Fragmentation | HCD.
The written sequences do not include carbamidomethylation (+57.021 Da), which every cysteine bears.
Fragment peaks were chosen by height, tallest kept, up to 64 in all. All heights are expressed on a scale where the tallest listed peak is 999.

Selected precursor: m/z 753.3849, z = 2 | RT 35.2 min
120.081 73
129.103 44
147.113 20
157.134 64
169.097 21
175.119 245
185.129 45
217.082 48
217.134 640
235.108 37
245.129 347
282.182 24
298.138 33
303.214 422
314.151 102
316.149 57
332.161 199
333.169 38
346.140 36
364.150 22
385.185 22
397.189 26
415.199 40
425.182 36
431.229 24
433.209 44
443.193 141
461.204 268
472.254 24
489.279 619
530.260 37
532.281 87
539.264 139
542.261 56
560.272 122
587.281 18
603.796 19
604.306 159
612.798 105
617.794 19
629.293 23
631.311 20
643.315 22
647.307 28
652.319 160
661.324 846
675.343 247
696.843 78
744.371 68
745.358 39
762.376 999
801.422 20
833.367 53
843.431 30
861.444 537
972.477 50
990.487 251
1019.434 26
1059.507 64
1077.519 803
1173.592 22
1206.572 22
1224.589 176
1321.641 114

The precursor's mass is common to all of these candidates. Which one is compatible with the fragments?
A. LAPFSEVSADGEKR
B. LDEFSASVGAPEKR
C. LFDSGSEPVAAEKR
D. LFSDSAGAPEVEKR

A (LAPFSEVSADGEKR).

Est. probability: 99%
Explained peaks: 120.081 -> immonium F, 157.134 -> a2, 169.097 -> AP internal, 175.119 -> y1, 185.129 -> b2, 217.082 -> SE internal, 217.134 -> PF-CO internal, 235.108 -> FS internal, 245.129 -> PF internal, 282.182 -> b3, 298.138 -> SEV-H2O internal, 303.214 -> y2, 314.151 -> PFS-H2O internal, 316.149 -> SEV internal, 332.161 -> PFS internal, 346.140 -> FSE-H2O internal, 364.150 -> FSE internal, 431.229 -> y8^2+, 461.204 -> PFSE internal, 472.254 -> y4-NH3, 489.279 -> y4, 530.260 -> y10-H2O^2+, 539.264 -> y10^2+, 560.272 -> PFSEV internal, 587.281 -> y5-NH3, 603.796 -> y11-H2O^2+, 604.306 -> y5, 612.798 -> y11^2+, 647.307 -> PFSEVS internal, 652.319 -> y12-H2O^2+, 661.324 -> y12^2+, 675.343 -> y6, 696.843 -> y13^2+, 762.376 -> y7, 843.431 -> y8-H2O, 861.444 -> y8, 972.477 -> y9-H2O, 990.487 -> y9, 1059.507 -> y10-H2O, 1077.519 -> y10, 1206.572 -> y11-H2O, 1224.589 -> y11, 1321.641 -> y12